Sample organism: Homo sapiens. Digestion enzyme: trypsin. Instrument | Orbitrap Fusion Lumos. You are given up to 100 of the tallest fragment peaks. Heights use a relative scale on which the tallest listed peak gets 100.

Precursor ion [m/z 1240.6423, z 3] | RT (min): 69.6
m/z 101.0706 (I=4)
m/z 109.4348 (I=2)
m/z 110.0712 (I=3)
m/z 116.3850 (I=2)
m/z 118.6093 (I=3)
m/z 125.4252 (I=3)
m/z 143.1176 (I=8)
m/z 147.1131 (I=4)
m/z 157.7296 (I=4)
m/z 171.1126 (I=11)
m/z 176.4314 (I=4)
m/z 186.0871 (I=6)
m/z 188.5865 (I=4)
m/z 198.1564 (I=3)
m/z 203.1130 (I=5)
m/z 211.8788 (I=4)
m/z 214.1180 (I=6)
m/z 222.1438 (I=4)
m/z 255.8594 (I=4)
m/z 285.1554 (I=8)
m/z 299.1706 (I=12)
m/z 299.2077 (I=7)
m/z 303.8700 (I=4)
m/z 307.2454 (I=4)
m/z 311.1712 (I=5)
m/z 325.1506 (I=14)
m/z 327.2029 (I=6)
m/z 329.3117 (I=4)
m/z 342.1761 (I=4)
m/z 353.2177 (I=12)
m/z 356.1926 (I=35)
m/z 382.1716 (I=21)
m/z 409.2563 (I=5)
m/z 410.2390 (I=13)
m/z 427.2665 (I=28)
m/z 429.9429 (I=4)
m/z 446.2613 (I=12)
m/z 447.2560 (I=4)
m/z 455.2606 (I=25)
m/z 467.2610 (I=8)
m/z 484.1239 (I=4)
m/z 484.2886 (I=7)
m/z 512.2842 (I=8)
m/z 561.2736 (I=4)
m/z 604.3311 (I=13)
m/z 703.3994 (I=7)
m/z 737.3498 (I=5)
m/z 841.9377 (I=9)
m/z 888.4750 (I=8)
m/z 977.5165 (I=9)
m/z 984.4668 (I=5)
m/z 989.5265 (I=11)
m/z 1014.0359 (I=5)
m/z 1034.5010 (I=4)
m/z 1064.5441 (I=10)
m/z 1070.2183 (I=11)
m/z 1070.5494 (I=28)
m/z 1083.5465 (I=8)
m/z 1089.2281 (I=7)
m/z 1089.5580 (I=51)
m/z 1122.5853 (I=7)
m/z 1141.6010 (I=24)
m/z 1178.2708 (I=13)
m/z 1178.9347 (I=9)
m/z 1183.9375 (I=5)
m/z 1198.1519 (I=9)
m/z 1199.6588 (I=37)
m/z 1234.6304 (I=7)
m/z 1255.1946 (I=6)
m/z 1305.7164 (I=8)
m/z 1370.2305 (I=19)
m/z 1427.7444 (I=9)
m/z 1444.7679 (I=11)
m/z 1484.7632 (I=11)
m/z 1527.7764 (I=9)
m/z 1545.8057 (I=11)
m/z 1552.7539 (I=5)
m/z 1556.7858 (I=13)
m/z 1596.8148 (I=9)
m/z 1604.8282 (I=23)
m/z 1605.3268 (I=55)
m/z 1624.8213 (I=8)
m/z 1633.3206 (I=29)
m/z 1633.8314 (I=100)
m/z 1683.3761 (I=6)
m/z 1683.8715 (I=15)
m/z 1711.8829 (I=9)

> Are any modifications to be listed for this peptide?
No modifications to list.

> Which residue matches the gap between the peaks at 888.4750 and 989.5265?
Observed 101.0515, residue mass 101.0477, matched to threonine (T).

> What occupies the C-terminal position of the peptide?
Residue: lysine (K).

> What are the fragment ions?
y34^2 13C 1633.8314; y33^2 13C 1605.3268; y23-NH3^2 1089.5580; y12 1199.6588; b4 356.1926; y34^2 1633.3206; a5 427.2665; b5 455.2606; y24^2 1141.6010; y33^2 1604.8282; y6 604.3311; y4 446.2613; b3 299.1706; y10 989.5265; y15 1444.7679; b2 171.1126; y16 1545.8057; y25^2 1198.1519; y17^2 841.9377; y15-NH3 1427.7444; y20^2 977.5165; y31^2 1527.7764; b6 512.2842; y34-NH3^2 1624.8213; a2 143.1176; y9 888.4750; int(QGV) 285.1554; a6 484.2886; p-H2O^3 1234.6304; y7 703.3994; int(QG) 186.0871; int(GVG) 214.1180; y37^3 1183.9375; int(GVGP) 311.1712; int(QGVG) 342.1761; y1 147.1131; imm Q 101.0706; imm H 110.0712

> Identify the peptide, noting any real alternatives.
GLQGVGPGSNDETLLSAVASALHTSSAPITGQVSAAVEK
Confidence in the match: very high